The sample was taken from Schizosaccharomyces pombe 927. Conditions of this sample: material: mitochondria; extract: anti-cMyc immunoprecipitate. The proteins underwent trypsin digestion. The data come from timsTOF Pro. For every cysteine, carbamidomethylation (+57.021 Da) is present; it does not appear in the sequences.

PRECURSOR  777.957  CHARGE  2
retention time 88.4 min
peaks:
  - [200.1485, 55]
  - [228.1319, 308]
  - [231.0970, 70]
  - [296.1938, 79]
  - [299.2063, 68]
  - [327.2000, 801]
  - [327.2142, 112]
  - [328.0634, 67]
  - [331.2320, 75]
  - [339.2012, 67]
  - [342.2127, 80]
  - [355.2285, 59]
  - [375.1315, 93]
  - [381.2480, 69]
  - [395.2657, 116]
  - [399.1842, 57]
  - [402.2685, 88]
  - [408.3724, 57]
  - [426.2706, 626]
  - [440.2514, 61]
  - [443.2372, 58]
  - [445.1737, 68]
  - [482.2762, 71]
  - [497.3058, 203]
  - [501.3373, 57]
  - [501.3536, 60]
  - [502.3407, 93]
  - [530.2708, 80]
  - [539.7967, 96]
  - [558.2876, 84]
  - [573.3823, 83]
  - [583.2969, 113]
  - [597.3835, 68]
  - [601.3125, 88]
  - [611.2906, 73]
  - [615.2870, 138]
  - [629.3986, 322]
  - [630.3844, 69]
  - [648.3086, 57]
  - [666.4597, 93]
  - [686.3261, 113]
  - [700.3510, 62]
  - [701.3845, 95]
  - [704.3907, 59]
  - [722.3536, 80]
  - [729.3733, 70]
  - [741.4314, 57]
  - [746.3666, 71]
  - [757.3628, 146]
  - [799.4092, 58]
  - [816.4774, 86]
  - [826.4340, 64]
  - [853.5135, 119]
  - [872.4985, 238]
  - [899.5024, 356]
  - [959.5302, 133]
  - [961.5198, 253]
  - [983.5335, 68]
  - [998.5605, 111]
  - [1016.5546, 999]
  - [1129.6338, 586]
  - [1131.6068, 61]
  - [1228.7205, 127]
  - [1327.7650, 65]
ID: NIVVLGSGWGAVAAIK [99%]
Modifications: none | Formula: C72H119N19O19 | Matched intensity: 52% | Bonds covered: 11 of 15 | Species: Schizosaccharomyces pombe
Identified fragments:
* 228.1319 = b_2
* 299.2063 = a_3
* 327.2000 = b_3
* 331.2320 = y_3
* 402.2685 = y_4
* 426.2706 = b_4
* 501.3373 = y_5
* 629.3986 = y_7
* 872.4985 = y_9
* 959.5302 = y_10
* 983.5335 = b_10
* 998.5605 = y_11-H2O
* 1016.5546 = y_11
* 1129.6338 = y_12
* 1228.7205 = y_13
* 1327.7650 = y_14